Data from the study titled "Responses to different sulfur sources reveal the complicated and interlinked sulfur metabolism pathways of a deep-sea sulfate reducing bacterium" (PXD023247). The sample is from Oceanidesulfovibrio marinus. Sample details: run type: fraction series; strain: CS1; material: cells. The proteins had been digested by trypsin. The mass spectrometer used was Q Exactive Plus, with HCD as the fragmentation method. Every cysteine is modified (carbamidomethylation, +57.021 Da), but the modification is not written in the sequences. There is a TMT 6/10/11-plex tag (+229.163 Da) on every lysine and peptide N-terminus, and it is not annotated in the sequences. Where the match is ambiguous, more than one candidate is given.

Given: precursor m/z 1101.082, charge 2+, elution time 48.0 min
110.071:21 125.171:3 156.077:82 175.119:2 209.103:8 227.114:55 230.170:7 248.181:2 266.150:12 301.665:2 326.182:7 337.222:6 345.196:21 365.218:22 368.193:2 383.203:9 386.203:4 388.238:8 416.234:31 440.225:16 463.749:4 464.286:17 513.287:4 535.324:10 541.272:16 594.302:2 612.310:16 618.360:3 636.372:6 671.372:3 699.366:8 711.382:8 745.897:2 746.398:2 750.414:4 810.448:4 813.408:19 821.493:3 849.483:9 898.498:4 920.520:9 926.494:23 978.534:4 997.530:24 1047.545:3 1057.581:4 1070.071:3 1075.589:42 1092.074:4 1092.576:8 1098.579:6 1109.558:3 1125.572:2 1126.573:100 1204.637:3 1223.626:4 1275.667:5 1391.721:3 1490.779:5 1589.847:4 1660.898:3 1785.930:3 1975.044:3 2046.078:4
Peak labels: 156.08 [y1] | 227.11 [y2] | 326.18 [y3] | 383.20 [y4] | 440.23 [y5] | 541.27 [y6] | 612.31 [y7] | 711.38 [y8] | 810.45 [y9] | 978.53 [y11] | 1075.59 [y12] | 1204.64 [y13] | 1275.67 [y14] | 1785.93 [y18] | 345.20 [b1] | 416.23 [b2] | 513.29 [b3] | 699.37 [b4] | 813.41 [b5] | 926.49 [b6] | 997.53 [b7] | 1126.57 [b8] | 1223.63 [b9] | 1391.72 [b11] | 1490.78 [b12] | 1589.85 [b13] | 1660.90 [b14] | 1975.04 [b18] | 2046.08 [b19] | 209.10 [y2-18] | 594.30 [y7-18] | 1057.58 [y12-18] | 388.24 [a2] | 671.37 [a4] | 898.50 [a6] | 1098.58 [a8] | 1092.07 [p-18^2+] | 1092.58 [p-17^2+] | 266.15 [int(PPA)] | 365.22 [int(PPAV)] | 464.29 [int(PPAVV)] | 535.32 [int(PPAVVA)] | 110.07 [H immonium] | 230.17 [tag ion]
Peptide matches:
1. DAPWNIAEPPAVVATGGVAH: 99%
Modifications: only the fixed ones
Elemental formula: C97[13C]4H154N25[15N]O29
Theoretical neutral mass: 2200.1480 Da
Matched intensity: 90%
Backbone bonds with an ion: 18 of 19
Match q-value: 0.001
Protein's organism: Oceanidesulfovibrio marinus
Neutral mass: 2200.149 Da
Termini: one end was not made by the enzyme
Residues whose order the peaks leave open: P10-A11